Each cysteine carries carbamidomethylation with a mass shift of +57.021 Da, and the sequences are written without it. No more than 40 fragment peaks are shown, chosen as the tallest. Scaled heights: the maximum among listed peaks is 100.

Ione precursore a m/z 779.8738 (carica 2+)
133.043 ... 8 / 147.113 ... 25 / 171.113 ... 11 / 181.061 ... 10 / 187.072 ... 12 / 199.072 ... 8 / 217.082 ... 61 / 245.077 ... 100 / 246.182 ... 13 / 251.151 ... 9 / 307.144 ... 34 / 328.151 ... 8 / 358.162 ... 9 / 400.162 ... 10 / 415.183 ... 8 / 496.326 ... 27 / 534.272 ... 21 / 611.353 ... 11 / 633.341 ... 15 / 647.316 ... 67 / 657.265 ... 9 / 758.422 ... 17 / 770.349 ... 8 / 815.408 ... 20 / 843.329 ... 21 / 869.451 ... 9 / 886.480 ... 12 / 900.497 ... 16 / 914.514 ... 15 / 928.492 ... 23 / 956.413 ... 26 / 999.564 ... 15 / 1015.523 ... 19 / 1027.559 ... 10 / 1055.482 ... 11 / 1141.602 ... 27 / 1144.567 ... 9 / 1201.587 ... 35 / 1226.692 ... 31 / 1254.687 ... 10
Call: DELGEEQFDHIVK (tentative); alternatively DEIGEEQFDHIVK (tentative)
The I/L forms fit the peaks equally well.
Measured neutral mass: 1557.733 Da
Annotation, taking the likeliest candidate: 245.08 -> b2, 217.08 -> a2, 1201.59 -> y10, 496.33 -> y4, 147.11 -> y1, 1015.52 -> y8, 758.42 -> y6, 246.18 -> y2, 886.48 -> y7, 187.07 -> int GE, 611.35 -> y5, 171.11 -> int LG, 400.16 -> int FDH, 251.15 -> int HI, 1144.57 -> y9, 869.45 -> y7-NH3, 358.16 -> b3, 415.18 -> b4

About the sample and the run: Sample organism: Fusobacterium nucleatum subsp. nucleatum ATCC 23726. Experimental condition: strain: ATCC 23726; material: cells; genome: NZ_CP028109.1. Digestion protease: trypsin. Spectra were acquired by HCD fragmentation; the instrument was Orbitrap Fusion.